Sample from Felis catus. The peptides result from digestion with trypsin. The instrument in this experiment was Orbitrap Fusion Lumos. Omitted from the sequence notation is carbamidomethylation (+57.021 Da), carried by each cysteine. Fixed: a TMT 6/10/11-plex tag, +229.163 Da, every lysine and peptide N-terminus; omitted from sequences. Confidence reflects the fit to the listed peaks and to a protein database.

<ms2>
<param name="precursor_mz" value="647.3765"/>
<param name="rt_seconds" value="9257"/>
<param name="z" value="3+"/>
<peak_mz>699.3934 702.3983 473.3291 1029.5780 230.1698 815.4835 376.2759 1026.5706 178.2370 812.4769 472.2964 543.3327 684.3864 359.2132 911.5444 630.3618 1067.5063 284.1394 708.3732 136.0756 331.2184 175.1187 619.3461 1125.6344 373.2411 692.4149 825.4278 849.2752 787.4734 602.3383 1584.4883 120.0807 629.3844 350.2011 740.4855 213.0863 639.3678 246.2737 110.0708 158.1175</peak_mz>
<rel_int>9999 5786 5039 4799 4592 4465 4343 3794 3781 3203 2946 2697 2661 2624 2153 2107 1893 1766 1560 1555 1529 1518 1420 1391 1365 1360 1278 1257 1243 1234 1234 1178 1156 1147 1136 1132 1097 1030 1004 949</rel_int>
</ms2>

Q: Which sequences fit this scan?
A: TVGAGSLVDVLPWLQR (prob. 99%)

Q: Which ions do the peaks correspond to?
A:
- 175.1187: y1
- 602.3383: y4
- 699.3934: y5
- 350.2011: y5^2
- 812.4769: y6
- 911.5444: y7
- 1026.5706: y8
- 1125.6344: y9
- 331.2184: b1
- 702.3983: b6
- 815.4835: b7
- 1029.5780: b9
- 684.3864: b6-H2O
- 284.1394: PW internal
- 230.1698: intact tag

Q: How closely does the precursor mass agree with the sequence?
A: From the calculated m/z, 647.3771, an error of -0.9 ppm follows.

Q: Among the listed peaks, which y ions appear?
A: y1, y4, y5, y6, y7, y8 and y9.

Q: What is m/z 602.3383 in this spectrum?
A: At m/z 602.3383 the ion is y4, which denotes the last 4 residues (WLQR), charge 1+.

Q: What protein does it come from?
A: Cytochrome P450 family 1 subfamily B member 1 (CYP1B1, A0ABI7XIB1), residues 234 to 249.